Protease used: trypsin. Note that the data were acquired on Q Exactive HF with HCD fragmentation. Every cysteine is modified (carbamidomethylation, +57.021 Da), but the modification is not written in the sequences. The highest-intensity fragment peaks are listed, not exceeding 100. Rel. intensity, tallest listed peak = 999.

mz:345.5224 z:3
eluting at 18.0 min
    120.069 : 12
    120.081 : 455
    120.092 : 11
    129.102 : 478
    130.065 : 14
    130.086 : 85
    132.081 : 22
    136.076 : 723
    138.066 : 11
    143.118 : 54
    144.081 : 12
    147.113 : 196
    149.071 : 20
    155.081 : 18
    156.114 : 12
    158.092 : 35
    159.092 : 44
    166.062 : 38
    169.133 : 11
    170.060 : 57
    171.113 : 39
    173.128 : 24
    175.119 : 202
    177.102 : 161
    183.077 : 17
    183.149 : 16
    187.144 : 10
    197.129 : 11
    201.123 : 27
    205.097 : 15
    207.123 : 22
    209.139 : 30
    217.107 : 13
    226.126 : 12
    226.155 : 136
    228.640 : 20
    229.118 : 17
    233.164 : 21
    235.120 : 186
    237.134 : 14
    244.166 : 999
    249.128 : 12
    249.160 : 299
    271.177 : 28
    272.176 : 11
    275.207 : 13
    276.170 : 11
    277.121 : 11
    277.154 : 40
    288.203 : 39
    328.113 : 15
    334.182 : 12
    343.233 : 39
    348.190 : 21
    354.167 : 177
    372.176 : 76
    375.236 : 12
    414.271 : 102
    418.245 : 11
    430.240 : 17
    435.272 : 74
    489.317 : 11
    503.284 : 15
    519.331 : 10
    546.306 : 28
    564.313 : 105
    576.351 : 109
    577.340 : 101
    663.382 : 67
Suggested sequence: HPHVEFLR (prob. 99%)
Modified residues: none | Formula: C48H71N15O11 | Mass error: -0.4 ppm | Backbone bonds with an ion: 6 of 7 | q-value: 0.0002 | Precursor neutral mass: 1033.545 Da | Stretches of unproven order: H1-P2
Matched peaks:
120.08	immonium F
175.12	y1
235.12	b2
354.17	b3-H2O
564.31	y4
372.18	b3
435.27	y3
663.38	y5
288.20	y2
158.09	y1-NH3
546.31	y4-H2O
271.18	y2-NH3
207.12	a2
217.11	b2-H2O
418.25	y3-NH3